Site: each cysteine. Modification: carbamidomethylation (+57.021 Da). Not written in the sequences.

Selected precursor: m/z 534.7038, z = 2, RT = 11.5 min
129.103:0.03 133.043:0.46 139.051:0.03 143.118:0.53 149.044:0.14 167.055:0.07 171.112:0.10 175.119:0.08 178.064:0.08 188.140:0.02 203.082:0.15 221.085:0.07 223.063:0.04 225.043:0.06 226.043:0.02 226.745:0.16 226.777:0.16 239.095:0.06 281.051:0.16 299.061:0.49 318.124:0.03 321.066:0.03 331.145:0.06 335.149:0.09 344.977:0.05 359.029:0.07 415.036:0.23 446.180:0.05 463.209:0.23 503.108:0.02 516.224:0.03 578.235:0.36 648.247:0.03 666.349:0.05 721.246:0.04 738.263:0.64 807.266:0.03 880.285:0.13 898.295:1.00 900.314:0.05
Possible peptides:
* GLCCDQCR (99%)
PTMs: only the fixed ones
Theoretical neutral mass: 1067.3947 Da
Precursor mass error: -1.5 ppm
Explained intensity: 62%
Bonds covered: 6 of 7
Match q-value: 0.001
Neutral mass: 1067.393 Da
Termini: one end was not made by the enzyme
Order not shown by the fragments: G1-L2
Fragment matches: 133.043 is Imm-C(cam) | 143.118 is a_2 | 171.112 is b_2 | 175.119 is y_1 | 318.124 is y_2-NH3 | 321.066 is int(CC) | 331.145 is b_3 | 335.149 is y_2 | 446.180 is y_3-NH3 | 463.209 is y_3 | 578.235 is y_4 | 721.246 is y_5-NH3 | 738.263 is y_5 | 880.285 is y_6-H2O | 898.295 is y_6

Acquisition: Enzyme: trypsin. Instrument = Orbitrap Exploris 480.